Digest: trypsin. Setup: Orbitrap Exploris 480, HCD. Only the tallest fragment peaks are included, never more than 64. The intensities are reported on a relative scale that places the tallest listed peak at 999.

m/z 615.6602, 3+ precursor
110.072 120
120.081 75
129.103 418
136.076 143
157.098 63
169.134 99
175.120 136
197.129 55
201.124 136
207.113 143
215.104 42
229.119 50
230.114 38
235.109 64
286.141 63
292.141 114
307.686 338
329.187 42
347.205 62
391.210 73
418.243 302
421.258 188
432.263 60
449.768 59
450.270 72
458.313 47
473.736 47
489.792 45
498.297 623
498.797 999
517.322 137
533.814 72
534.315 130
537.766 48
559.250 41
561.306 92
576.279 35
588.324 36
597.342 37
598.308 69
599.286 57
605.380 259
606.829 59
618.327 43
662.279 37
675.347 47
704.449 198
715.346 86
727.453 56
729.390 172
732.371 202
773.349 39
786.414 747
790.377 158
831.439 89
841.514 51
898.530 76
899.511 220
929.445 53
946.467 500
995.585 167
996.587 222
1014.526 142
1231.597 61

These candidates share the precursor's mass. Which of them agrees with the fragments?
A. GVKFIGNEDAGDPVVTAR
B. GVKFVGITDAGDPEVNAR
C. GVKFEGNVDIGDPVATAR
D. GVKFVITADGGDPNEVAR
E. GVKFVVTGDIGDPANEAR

Answer: C
b and y ion matches: 4 for A, 3 for B, 16 for C, 3 for D and 3 for E.

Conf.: very high
Peaks accounted for:
120.081	F immonium
129.103	a2
157.098	b2
169.134	internal PV-CO
175.120	y1
197.129	internal PV
201.124	internal DI-CO
215.104	internal VD
229.119	internal DI
286.141	internal DIG
307.686	y6++
347.205	y3
418.243	y4
432.263	b4
473.736	b9++
561.306	b5
597.342	y6-NH3
618.327	b6
715.346	b7-NH3
729.390	y7
732.371	b7
786.414	y8
831.439	b8
929.445	b9-NH3
946.467	b9
1014.526	y10
1231.597	b12